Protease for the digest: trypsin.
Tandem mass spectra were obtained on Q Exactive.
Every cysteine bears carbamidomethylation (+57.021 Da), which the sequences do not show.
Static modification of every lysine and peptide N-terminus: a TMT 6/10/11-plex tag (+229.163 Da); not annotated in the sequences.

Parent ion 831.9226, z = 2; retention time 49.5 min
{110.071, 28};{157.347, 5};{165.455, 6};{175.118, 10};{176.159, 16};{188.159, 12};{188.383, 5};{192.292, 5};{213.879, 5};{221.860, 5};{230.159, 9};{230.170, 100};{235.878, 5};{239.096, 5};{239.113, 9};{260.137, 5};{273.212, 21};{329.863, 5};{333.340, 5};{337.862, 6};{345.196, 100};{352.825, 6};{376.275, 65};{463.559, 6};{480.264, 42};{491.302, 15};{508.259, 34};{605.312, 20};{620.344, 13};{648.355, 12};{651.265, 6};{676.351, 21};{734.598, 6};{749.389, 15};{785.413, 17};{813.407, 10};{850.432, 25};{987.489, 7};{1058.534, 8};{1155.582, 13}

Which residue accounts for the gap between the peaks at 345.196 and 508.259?
The spacing of 163.063 matches tyrosine (Y), whose residue mass is 163.063.

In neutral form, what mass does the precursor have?
1661.831 Da. Working: subtract the proton mass 1.00728 from the m/z, then multiply by 2.

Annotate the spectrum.
376.275 (y1 +K); 491.302 (y2 +D); 620.344 (y3 +E); 749.389 (y4 +E); 850.432 (y5 +T); 987.489 (y6 +H); 1058.534 (y7 +A); 1155.582 (y8 +P); 345.196 (b1 +D); 508.259 (b2 +Y); 605.312 (b3 +P); 676.351 (b4 +A); 813.407 (b5 +H); 480.264 (a2); 648.355 (a4); 785.413 (a5); 239.113 (int HT); 110.071 (imm H); 230.170 (intact tag)

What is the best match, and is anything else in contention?
DYPAHTEEDK, 99%

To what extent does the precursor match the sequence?
The deviation from the calculated m/z of 831.9224 is +0.2 ppm.

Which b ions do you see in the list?
b1, b2, b3, b4 and b5.